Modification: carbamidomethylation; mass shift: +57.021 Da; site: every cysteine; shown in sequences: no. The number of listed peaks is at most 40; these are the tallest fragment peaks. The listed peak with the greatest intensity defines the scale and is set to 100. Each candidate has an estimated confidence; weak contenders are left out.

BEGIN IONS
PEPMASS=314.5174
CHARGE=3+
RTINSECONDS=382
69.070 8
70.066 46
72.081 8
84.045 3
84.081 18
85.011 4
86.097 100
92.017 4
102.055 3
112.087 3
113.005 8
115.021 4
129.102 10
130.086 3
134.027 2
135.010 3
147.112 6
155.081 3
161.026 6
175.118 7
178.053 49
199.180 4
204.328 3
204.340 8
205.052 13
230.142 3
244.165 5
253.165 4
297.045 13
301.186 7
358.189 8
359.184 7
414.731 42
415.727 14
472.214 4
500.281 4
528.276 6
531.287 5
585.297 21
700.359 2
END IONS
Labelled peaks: y1 at 147.112; y2 at 244.165; y3 at 301.186; y6++ at 358.189; y7++ at 414.731; y1-H2O at 129.102; y1-NH3 at 130.086; a2 at 199.180; int(GP) at 155.081; int(REEG) at 472.214; int(LREE) at 528.276; imm P at 70.066; imm E-H2O at 84.045; imm K-NH3 at 84.081; imm L/I at 86.097; imm E at 102.055; imm R-NH3 at 112.087
Peptide candidates:
1. ILREEGPK, almost certain, 99%
PTMs: none; Formula: C41H72N12O13; Precursor mass error: -4.0 ppm; Bond coverage: 5 of 7; Precursor neutral mass: 940.530 Da; Residues whose order the peaks leave open: R3-E5

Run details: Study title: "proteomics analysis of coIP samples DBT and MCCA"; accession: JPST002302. The biological material was derived from Mus musculus. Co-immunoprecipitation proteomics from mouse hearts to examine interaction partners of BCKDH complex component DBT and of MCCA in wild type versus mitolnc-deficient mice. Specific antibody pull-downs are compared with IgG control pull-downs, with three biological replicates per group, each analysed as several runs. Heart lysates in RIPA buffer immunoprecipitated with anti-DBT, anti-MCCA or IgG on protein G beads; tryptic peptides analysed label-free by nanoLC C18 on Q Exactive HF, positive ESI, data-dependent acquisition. The proteins were cleaved with trypsin. Method used for fragmentation: HCD.